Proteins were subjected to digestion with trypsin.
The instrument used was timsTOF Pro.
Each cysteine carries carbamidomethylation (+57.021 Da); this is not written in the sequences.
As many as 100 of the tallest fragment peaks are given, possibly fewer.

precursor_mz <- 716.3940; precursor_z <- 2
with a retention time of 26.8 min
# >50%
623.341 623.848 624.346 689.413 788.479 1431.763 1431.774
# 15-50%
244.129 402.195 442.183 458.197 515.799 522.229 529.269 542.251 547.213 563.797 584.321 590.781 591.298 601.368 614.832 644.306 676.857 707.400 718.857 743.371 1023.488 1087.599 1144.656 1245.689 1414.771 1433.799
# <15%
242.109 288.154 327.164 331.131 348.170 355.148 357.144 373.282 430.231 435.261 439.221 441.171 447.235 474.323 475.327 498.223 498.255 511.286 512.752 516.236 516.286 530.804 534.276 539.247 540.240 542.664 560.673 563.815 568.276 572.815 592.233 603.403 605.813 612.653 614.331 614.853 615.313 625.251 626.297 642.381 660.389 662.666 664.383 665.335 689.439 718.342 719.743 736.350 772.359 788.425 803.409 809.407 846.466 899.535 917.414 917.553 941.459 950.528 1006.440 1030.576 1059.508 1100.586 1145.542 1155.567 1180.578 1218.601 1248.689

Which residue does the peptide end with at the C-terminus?
It is lysine (K).

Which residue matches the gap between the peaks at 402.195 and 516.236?
The two peaks differ by 114.041; this matches asparagine (N), residue mass 114.043.

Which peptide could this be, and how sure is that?
SVTGGNQVSQTILK
P(correct): 99%

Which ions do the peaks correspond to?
{"y3": 373.28, "y4": 474.32, "y6": 689.41, "y7": 788.48, "y9": 1030.58, "y9^2": 515.80, "y10": 1087.60, "y11^2": 572.82, "y12": 1245.69, "y12^2": 623.34, "b3": 288.15, "b5": 402.20, "b6": 516.24, "b7": 644.31, "b8": 743.37, "b11": 1059.51, "y8-NH3": 899.54, "y11-H2O^2": 563.82, "y12-H2O^2": 614.33, "y12-NH3^2": 614.83, "b4-H2O": 327.16, "b6-H2O": 498.22, "b7-H2O": 626.30, "b12-NH3": 1155.57, "prec-H2O^2": 707.40, "prec": 1431.77, "y12^2 M+1": 623.85, "y12^2 M+2": 624.35}

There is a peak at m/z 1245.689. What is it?
The ion observed at m/z 1245.689 is y12. It represents the last 12 residues (TGGNQVSQTILK), charge 1+.

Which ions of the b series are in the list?
b3, b5, b6, b7, b8 and b11.